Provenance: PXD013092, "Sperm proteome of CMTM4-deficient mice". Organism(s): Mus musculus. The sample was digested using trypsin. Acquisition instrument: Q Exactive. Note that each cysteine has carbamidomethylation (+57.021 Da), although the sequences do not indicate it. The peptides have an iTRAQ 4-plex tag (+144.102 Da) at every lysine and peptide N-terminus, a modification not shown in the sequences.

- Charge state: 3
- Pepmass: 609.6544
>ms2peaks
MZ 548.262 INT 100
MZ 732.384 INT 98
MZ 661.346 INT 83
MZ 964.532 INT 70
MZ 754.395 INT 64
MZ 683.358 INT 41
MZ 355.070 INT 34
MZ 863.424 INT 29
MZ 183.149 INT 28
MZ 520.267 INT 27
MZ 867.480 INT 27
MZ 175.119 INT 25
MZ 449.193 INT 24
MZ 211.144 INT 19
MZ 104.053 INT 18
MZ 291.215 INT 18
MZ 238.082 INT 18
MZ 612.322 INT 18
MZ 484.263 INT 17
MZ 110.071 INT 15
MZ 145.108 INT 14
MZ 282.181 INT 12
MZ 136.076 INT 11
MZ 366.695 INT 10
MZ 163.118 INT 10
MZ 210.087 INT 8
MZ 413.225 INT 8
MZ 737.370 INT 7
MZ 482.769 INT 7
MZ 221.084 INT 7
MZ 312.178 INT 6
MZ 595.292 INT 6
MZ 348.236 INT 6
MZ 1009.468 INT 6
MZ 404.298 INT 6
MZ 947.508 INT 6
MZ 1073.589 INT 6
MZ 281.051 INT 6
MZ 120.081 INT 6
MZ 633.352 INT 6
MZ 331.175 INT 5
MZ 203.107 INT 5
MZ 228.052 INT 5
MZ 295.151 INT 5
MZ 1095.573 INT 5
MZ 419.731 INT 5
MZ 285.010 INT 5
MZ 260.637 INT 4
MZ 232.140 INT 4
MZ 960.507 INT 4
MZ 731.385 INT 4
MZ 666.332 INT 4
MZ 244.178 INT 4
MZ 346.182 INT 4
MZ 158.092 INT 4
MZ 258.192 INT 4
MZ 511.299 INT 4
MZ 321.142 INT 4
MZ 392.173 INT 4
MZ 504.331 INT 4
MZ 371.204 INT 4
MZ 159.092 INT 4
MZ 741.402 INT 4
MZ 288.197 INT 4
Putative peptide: SCGVIAMPLAAQATHR 99%
Modifications: only the fixed ones | Molecular formula: C74[13C]3H131N24[15N]O22S2 | Monoisotopic mass: 1825.9413 Da | Protein match: Trafficking protein particle complex subunit 10 (Trappc10, Q3TLI0) | Order not shown by the fragments: none
Assigned peaks:
- 175.119: y1 +R
- 312.178: y2 +H
- 413.225: y3 +T
- 484.263: y4 +A
- 612.322: y5 +Q
- 683.358: y6 +A
- 754.395: y7 +A
- 867.480: y8 +L
- 964.532: y9 +P
- 482.769: y9++
- 1095.573: y10 +M
- 232.140: b1 +S
- 392.173: b2 +C
- 449.193: b3 +G
- 548.262: b4 +V
- 661.346: b5 +I
- 732.384: b6 +A
- 863.424: b7 +M
- 158.092: y1-NH3
- 295.151: y2-NH3
- 595.292: y5-NH3
- 666.332: y6-NH3
- 737.370: y7-NH3
- 947.508: y9-NH3
- 520.267: a4
- 633.352: a5
- 183.149: int PL-CO
- 211.144: int PL
- 282.181: int PLA
- 104.053: immonium M
- 110.071: immonium H
- 145.108: intact tag